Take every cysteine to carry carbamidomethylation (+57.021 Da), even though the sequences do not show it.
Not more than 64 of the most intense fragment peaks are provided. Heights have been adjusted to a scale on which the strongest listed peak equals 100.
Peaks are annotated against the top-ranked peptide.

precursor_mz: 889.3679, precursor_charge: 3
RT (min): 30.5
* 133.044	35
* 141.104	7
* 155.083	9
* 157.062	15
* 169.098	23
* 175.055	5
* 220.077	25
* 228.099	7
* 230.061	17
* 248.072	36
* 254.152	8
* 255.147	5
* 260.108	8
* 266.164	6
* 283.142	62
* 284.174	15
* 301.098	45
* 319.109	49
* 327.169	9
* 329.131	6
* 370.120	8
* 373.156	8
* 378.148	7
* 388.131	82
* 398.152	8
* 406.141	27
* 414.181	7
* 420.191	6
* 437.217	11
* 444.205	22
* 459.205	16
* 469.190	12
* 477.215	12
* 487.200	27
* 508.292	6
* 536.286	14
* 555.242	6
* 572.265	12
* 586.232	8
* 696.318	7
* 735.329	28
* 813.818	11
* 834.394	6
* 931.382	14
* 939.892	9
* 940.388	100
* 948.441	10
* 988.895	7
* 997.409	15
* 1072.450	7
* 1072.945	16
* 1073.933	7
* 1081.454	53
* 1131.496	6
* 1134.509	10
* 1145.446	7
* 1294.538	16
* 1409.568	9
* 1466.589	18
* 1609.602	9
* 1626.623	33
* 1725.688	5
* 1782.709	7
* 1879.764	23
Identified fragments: y2 +HK at 284.174, y3 +C at 444.205, y4 +Q at 572.265, y5 +Y at 735.329, y6 +V at 834.394, y7 +N at 948.441, y9 +GE at 1134.509, y10 +C at 1294.538, y11 +N[Deamidated] at 1409.568, y12 +G at 1466.589, y13 +C at 1626.623, y13++ at 813.818, y14 +V at 1725.688, y15 +G at 1782.709, y16 +P at 1879.764, y16++ at 940.388, y17++ +N at 997.409, y19++ +PA at 1081.454, b2 +CS at 248.072, b3 +A at 319.109, b4 +S at 406.141, y2-H2O at 266.164, y4-NH3 at 555.242, y13-NH3 at 1609.602, y16-H2O++ at 931.382, y17-NH3++ at 988.895, y19-H2O++ at 1072.450, y19-NH3++ at 1072.945, b2-H2O at 230.061, b3-H2O at 301.098, b4-H2O at 388.131, b5-H2O at 487.200, a1 at 133.044, a2 at 220.077, a4 at 378.148, int(PA-CO) at 141.104, int(PG) at 155.083, int(PA) at 169.098, int(PGV) at 254.152, int(VC) at 260.108, int(PAN) at 283.142, int(PGVC) at 414.181, int(PANPG) at 437.217, int(PANPGV) at 536.286, int(PGVCGN[Deamidated]) at 586.232
Call: CSASVPANPGVCGN[Deamidated]CGENVYQCHK
Probability correct: 99%
PTMs: deamidation on N14 | Molecular formula: C106H164N34O39S4 | Share of listed intensity explained: 86% | Bond coverage: 19 of 23 | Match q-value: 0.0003 | Observed mass: 2665.082 Da | Stretches of unproven order: C1-S2, P6-A7, G16-E17, H23-K24

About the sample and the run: Proteins were proteolysed with trypsin. Mass spectrometer Orbitrap Exploris 480, fragmentation HCD.